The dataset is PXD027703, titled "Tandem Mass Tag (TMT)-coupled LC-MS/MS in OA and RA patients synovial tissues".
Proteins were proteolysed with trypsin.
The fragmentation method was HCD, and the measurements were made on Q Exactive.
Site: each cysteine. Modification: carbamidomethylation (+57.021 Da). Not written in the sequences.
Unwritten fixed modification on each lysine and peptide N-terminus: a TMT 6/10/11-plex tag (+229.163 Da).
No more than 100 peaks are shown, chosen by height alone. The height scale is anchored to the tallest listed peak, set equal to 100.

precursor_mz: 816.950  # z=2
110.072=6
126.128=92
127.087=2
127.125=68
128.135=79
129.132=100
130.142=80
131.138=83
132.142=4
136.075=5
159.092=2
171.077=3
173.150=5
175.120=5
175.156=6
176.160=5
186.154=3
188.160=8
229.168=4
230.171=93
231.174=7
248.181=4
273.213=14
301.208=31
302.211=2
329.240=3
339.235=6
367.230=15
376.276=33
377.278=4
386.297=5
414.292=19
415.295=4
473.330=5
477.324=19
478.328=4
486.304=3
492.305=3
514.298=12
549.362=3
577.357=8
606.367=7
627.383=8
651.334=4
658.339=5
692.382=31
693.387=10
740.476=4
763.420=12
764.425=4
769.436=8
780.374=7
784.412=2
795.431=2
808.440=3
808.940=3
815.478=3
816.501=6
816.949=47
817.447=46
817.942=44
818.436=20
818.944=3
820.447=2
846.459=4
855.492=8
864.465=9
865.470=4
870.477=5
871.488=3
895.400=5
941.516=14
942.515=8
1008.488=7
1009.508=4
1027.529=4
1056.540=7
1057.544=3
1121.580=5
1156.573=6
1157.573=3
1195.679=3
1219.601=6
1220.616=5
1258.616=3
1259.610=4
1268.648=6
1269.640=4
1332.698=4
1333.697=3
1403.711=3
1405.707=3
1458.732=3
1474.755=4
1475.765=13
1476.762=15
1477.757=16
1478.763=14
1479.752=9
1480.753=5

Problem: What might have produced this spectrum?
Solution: ALYDATYETK (very high, 99%)

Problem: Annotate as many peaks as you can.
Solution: 126.128 tag reporter, 127.125 tag reporter, 128.135 tag reporter, 129.132 tag reporter, 130.142 tag reporter, 131.138 tag reporter, 132.142 tag reporter iso1, 136.075 Imm-Y, 230.171 intact tag, 231.174 intact tag iso1, 273.213 a1, 301.208 b1, 302.211 b1 iso1, 376.276 y1, 377.278 y1 iso1, 386.297 a2, 414.292 b2, 415.295 b2 iso1, 477.324 y2, 478.328 y2 iso1, 549.362 a3, 577.357 b3, 606.367 y3, 658.339 y9-NH3^2+, 692.382 b4, 693.387 b4 iso1, 763.420 b5, 764.425 b5 iso1, 769.436 y4, 808.440 p-NH3^2+, 808.940 p-NH3^2+ iso1, 816.949 p^2+, 817.447 p^2+ iso1, 817.942 p^2+ iso2, 846.459 b6-H2O, 864.465 b6, 865.470 b6 iso1, 870.477 y5, 871.488 y5 iso1, 941.516 y6, 942.515 y6 iso1, 1027.529 b7, 1056.540 y7, 1057.544 y7 iso1, 1156.573 b8, 1157.573 b8 iso1, 1219.601 y8, 1332.698 y9, 1333.697 y9 iso1